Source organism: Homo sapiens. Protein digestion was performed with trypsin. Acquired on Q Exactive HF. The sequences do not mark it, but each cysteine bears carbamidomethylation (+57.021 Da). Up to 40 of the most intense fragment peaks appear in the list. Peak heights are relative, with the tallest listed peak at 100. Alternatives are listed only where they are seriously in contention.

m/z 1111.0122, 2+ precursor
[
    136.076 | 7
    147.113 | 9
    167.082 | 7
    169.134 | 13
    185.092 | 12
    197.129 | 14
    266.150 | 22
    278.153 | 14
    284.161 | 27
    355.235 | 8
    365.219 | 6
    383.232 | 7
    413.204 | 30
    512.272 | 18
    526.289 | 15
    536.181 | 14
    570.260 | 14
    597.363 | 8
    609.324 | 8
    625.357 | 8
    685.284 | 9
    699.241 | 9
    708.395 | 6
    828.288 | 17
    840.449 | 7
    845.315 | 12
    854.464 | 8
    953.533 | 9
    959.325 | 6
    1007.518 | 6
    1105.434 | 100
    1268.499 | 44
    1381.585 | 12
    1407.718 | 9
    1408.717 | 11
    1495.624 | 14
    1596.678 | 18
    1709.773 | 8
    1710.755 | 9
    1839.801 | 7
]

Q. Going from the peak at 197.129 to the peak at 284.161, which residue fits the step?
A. The gap equals 87.032 and corresponds to serine (S), which has a residue mass of 87.032.

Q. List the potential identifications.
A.
  VPSVELTNLYPYCDYEMK | 99%

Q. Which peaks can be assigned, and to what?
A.
y8	1105.434
y9	1268.499
int PSVE	413.204
b3	284.161
b3-18	266.150
b5	512.272
y12	1596.678
y6-17	828.288
int PSVEL	526.289
int PYCD	536.181
y11	1495.624
b2	197.129
y2	278.153
y4	570.260
a2	169.134
y6	845.315
int PS	185.092
y10	1381.585
y5	685.284
b9	953.533
int PYCDY	699.241
y1	147.113
a4	355.235
a6	597.363
b6	625.357
immonium Y	136.076
b4	383.232
b8	840.449
int PS-18	167.082
b4-18	365.219
b7-18	708.395

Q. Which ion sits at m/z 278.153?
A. That's y2 at m/z 278.153, in other words the last 2 residues (MK), charge 1+.